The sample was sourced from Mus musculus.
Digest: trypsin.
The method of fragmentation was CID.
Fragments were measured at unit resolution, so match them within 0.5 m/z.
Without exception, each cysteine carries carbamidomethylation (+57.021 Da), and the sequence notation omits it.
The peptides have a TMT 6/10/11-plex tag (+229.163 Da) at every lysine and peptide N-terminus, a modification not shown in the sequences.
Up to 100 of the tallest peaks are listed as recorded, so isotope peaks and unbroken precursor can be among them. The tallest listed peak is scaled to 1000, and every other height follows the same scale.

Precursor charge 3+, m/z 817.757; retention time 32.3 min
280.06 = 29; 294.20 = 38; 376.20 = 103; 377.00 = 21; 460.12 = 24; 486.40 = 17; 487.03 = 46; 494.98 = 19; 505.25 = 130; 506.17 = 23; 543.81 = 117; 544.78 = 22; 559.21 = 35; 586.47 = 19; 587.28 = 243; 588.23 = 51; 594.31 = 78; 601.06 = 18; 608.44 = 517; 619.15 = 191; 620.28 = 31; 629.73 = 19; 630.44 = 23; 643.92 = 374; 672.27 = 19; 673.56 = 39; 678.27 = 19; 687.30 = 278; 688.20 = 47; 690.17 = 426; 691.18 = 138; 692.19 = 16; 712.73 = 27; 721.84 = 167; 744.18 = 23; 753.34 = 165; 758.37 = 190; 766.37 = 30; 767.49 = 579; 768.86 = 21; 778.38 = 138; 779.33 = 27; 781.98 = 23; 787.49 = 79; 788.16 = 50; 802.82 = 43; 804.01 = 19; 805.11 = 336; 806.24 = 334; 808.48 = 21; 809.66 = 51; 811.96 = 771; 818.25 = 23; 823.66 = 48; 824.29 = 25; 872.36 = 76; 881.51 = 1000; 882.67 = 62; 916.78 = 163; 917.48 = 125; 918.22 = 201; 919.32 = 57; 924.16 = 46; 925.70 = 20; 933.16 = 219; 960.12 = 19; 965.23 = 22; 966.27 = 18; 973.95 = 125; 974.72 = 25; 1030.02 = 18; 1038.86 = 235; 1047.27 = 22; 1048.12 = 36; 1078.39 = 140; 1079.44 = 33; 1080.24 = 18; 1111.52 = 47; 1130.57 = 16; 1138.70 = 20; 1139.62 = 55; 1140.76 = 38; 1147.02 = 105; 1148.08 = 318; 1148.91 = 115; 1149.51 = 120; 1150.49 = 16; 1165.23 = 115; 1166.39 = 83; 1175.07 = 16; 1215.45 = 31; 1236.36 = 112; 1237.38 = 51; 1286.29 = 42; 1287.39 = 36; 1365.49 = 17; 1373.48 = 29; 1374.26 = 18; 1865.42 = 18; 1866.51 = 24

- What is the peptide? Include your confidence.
  KPCQNEASCIDANEK, 0.99

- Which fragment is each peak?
  m/z 294.20: b1++
m/z 376.20: y1
m/z 505.25: y2
m/z 506.17: y2 M+1
m/z 543.81: b5++
m/z 559.21: a1
m/z 587.28: b1
m/z 588.23: b1 M+1
m/z 608.44: b6++
m/z 619.15: y3
m/z 620.28: y3 M+1
m/z 643.92: b7++
m/z 687.30: b8++
m/z 690.17: y4
m/z 691.18: y4 M+1
m/z 758.37: b9-H2O++
m/z 767.49: b9++
m/z 788.16: y5-NH3
m/z 805.11: y5
m/z 811.96: parent-H2O+++
m/z 823.66: b10++
m/z 872.36: b11-H2O++
m/z 881.51: b11++
m/z 916.78: b12++
m/z 918.22: y6
m/z 919.32: y6 M+1
m/z 933.16: y14++
m/z 973.95: b13++
m/z 1038.86: b14++
m/z 1078.39: y7
m/z 1079.44: y7 M+1
m/z 1215.45: b6
m/z 1236.36: y9
m/z 1237.38: y9 M+1
m/z 1365.49: y10
m/z 1373.48: b8

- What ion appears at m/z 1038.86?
  mz=1038.86; ion=b14++; description=the first 14 residues (KPCQNEASCIDANE), charge 2+

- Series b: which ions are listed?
  b1, b5, b6, b7, b8, b9, b10, b11, b12, b13 and b14.

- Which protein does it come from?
  Delta and Notch-like epidermal growth factor-related receptor (Dner, Q8JZM4), residues 356 to 370.